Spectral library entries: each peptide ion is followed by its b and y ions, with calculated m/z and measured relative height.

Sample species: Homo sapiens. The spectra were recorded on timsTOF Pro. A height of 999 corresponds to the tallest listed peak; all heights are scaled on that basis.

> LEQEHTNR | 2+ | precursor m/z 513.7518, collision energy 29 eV
371.193 = 999 (b3)
390.210 = 782 (y3)
527.268 = 724 (y4)
637.294 = 565 (b5)
656.311 = 883 (y5)
738.342 = 753 (b6)
784.370 = 348 (y6)
913.412 = 420 (y7)

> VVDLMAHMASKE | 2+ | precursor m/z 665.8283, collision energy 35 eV
199.144 = 82 (b2)
276.155 = 133 (y2)
314.171 = 999 (b3)
363.187 = 166 (y3)
427.255 = 277 (b4)
434.225 = 231 (y4)
558.296 = 204 (b5)
565.265 = 473 (y5)
629.333 = 137 (b6)
702.324 = 600 (y6)
766.392 = 181 (b7)
773.361 = 733 (y7)
897.432 = 166 (b8)
904.402 = 461 (y8)
968.469 = 173 (b9)
1017.486 = 232 (y9)
1055.501 = 163 (b10)
1132.513 = 515 (y10)
1183.596 = 18 (b11)
1231.581 = 78 (y11)

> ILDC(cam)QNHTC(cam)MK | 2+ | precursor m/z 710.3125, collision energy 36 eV
278.153 = 440 (y2)
342.202 = 100 (b3)
438.184 = 999 (y3)
539.232 = 350 (y4)
630.292 = 100 (b5)
676.291 = 529 (y5)
744.334 = 450 (b6)
790.333 = 679 (y6)
881.393 = 220 (b7)
918.392 = 509 (y7)
1078.423 = 390 (y8)
1142.472 = 100 (b9)
1193.450 = 280 (y9)
1306.534 = 320 (y10)

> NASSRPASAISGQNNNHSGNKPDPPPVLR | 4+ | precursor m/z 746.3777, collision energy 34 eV
291.192 = 999 (y5^2)
339.719 = 472 (y6^2)
445.758 = 626 (y8^2)
581.377 = 680 (y5)
678.430 = 593 (y6)
771.374 = 230 (b8)
785.372 = 659 (b16^2)
842.411 = 604 (b9)
853.901 = 702 (b17^2)
970.988 = 121 (y18^2)
1042.528 = 110 (b11)
1046.997 = 472 (b21^2)
1153.037 = 110 (b23^2)
1201.563 = 263 (b24^2)

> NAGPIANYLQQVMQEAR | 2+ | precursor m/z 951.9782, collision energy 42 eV
243.109 = 353 (b3)
375.199 = 382 (y3)
453.246 = 999 (b5)
503.257 = 735 (y4)
524.283 = 925 (b6)
634.298 = 793 (y5)
638.326 = 852 (b7)
733.366 = 970 (y6)
801.389 = 691 (b8)
861.425 = 397 (y7)
989.483 = 367 (y8)
1102.567 = 852 (y9)
1170.590 = 162 (b11)
1265.631 = 162 (y10)
1379.674 = 485 (y11)

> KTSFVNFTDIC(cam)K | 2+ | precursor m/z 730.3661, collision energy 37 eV
230.150 = 999 (b2)
307.143 = 637 (y2)
317.182 = 243 (b3)
420.228 = 335 (y3)
464.250 = 124 (b4)
535.254 = 292 (y4)
563.319 = 189 (b5)
636.302 = 362 (y5)
677.362 = 248 (b6)
783.371 = 302 (y6)
824.430 = 65 (b7)
897.413 = 346 (y7)
925.478 = 54 (b8)
996.482 = 54 (y8)
1040.505 = 308 (b9)
1143.550 = 54 (y9)
1153.589 = 583 (b10)
1230.582 = 130 (y10)
1313.620 = 135 (b11)
1331.630 = 367 (y11)